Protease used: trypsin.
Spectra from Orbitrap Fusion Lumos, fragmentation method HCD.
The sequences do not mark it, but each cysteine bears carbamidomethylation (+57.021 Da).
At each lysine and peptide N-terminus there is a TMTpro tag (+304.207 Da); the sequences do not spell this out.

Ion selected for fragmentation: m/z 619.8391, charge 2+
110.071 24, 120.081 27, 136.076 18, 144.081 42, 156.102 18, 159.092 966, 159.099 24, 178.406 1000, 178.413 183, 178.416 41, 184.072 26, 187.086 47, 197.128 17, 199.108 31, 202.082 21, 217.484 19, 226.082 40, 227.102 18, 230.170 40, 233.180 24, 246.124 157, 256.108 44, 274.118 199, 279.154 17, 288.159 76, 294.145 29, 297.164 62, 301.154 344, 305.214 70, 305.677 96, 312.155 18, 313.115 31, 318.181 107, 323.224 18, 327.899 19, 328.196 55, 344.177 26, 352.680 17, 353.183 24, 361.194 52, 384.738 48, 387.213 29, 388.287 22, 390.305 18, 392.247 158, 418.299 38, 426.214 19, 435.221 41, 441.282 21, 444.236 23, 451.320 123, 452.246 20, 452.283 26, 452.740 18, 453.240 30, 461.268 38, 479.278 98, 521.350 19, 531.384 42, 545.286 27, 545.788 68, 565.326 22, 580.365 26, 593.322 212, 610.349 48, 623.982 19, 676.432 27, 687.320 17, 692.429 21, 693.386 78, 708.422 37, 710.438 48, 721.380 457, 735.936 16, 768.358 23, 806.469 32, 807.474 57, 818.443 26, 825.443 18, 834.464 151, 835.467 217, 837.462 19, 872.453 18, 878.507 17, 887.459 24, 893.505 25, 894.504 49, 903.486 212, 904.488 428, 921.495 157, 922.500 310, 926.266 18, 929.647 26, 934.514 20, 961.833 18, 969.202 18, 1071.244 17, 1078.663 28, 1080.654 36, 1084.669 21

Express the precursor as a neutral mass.
1237.664 Da [(m/z − 1.00728) × 2].

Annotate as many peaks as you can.
ion	m/z
y2 +WL	318.181
b1 +S	392.247
b2 +S	479.278
b3 +N	593.322
b4 +Q	721.380
b5 +L	834.464
b6 +S	921.495
b2-H2O	461.268
b6-H2O	903.486
a3	565.326
a4	693.386
a5	806.469
a6	893.505
Imm-W	159.092
cleaved tag	305.214

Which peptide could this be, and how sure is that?
SSNQLSWL
P(correct): 98%